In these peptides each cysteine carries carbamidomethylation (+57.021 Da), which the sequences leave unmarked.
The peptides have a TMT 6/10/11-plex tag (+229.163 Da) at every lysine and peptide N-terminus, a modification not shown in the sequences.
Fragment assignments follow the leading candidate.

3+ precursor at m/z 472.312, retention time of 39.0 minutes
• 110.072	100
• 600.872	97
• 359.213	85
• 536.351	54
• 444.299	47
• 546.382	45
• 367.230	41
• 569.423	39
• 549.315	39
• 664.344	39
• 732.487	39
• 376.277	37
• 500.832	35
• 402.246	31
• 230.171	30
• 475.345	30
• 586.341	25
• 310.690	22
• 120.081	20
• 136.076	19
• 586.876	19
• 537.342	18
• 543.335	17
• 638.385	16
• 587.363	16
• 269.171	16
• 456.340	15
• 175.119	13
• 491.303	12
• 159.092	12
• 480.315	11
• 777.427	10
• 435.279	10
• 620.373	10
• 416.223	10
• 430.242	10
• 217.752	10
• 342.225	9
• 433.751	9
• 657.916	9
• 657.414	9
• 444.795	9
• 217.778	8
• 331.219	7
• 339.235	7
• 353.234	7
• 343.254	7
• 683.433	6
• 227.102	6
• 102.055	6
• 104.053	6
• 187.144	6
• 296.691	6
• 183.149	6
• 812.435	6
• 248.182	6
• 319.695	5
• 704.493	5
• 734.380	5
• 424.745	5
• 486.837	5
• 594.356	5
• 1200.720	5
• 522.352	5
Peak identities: 376.277 is y(1), 475.345 is y(2), 546.382 is y(3), 342.225 is y(4) 2+, 343.254 is b(1), 456.340 is b(2), 569.423 is b(3), 732.487 is b(4), 435.279 is b(5) 2+, 704.493 is a(4), 110.072 is immonium H, 136.076 is immonium Y, 230.171 is cleaved tag
Putative IDs:
  ILLYHAVK, confident
Mods: only the fixed ones
Theoretical neutral mass: 1413.9114 Da
Intensity explained: 30%
Precursor neutral mass: 1413.914 Da

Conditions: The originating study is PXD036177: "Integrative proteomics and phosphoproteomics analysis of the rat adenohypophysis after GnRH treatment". The biological material was derived from Rattus norvegicus. Cleaved with trypsin. For these measurements the instrument was Q Exactive HF and fragmentation was done by HCD.